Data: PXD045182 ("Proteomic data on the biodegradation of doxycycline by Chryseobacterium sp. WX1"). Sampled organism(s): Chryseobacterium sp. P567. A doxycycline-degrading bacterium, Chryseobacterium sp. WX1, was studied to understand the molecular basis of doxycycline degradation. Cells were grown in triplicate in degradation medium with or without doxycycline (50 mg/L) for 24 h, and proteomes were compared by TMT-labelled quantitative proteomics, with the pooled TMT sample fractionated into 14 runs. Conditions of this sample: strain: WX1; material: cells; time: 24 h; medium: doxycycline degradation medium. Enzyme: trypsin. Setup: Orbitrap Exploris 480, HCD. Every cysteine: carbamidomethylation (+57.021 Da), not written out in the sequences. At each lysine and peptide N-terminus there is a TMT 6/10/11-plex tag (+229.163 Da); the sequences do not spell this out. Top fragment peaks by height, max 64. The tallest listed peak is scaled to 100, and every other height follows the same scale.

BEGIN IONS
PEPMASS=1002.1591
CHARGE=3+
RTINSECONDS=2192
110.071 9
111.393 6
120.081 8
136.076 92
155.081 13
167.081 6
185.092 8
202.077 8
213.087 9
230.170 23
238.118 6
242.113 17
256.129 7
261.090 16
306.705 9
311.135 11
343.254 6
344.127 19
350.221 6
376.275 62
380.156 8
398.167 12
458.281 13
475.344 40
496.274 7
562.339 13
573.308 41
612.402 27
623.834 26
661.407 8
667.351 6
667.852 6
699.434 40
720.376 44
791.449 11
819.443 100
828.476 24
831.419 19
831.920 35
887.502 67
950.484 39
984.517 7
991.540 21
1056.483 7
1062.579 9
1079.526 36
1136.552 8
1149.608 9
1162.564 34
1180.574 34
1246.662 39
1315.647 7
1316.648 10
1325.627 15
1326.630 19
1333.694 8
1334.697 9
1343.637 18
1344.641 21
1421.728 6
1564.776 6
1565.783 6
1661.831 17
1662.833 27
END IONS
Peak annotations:
b5: 819.443
immonium Y: 136.076
y1: 376.275
b4: 720.376
b3: 573.308
y4: 699.434
y2: 475.344
y9: 1246.662
b6: 950.484
b7: 1079.526
y14++ isotope: 831.920
b8: 1180.574
b8-H2O: 1162.564
y14 isotope: 1662.833
y3: 612.402
y9++: 623.834
y5: 828.476
tag ion: 230.170
y6: 991.540
b9 isotope: 1344.641
y14++: 831.419
b9-H2O isotope: 1326.630
b9: 1343.637
int(PGS): 242.113
y14: 1661.831
int(ME): 261.090
b9-H2O: 1325.627
b2: 458.281
int(PG): 155.081
a5: 791.449
a9 isotope: 1316.648
y7: 1062.579
immonium H: 110.071
y10 isotope: 1334.697
y8: 1149.608
y3++: 306.705
y10: 1333.694
immonium F: 120.081
int(SP): 185.092
a9: 1315.647
int(PSA): 256.129
y6++: 496.274
y10++ isotope: 667.852
y13 isotope: 1565.783
y10++: 667.351
int(PSA-H2O): 238.118
int(SP-H2O): 167.081
y4++: 350.221
y13: 1564.776
b1: 343.254
Top candidate: LDDFVMETYPGSSSPSAYESHVK - 99%
PTMs: only the fixed ones; Chemical formula: C128[13C]8H204N28[15N]2O44S; Monoisotopic mass: 3003.4577 Da; Precursor mass error: -0.8 ppm; Share of listed intensity explained: 85%; Cleavages seen: 20 of 22; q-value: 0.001; Observed mass: 3003.455 Da; Order taken from the database: G11-S13